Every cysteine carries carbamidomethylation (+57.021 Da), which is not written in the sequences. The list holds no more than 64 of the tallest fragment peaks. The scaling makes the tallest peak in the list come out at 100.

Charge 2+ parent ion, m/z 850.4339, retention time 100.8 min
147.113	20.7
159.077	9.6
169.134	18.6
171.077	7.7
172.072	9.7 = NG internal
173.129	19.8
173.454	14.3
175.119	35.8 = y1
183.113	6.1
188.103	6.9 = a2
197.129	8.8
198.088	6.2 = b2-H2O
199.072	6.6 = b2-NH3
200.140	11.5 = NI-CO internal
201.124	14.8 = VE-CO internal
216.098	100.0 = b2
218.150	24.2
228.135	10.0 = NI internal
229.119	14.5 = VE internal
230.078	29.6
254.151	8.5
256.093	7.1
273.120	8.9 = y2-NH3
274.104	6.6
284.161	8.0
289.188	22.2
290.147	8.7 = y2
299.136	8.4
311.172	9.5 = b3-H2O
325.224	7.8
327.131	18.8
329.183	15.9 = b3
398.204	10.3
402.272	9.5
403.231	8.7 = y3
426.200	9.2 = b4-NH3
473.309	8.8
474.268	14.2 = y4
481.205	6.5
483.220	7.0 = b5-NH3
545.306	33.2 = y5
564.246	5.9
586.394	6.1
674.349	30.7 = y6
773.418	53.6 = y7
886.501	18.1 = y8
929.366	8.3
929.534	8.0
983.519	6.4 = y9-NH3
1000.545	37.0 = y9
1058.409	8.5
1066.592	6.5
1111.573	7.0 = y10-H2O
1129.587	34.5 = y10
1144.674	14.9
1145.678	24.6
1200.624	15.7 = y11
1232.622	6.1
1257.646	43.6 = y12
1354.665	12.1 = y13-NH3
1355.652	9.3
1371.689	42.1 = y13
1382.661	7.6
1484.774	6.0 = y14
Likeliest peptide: TNINGAENIVEAAIDR
Probability: 0.99
Modified residues: none
Intensity explained: 62%
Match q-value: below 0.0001
From protein: UDP-N-acetylglucosamine 4,6-dehydratase (pseB, D5RFG3)
Position in protein: 107-122
Taxon: Fusobacterium nucleatum
Neutral mass: 1698.853 Da
Residues the ladder does not order: T1-N2

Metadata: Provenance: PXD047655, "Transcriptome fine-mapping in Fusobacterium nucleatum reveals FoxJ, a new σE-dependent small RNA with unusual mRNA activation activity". Biological source: Fusobacterium nucleatum subsp. nucleatum ATCC 23726. Proteins were digested with trypsin. Fragment spectra were generated by HCD and measured on Orbitrap Fusion.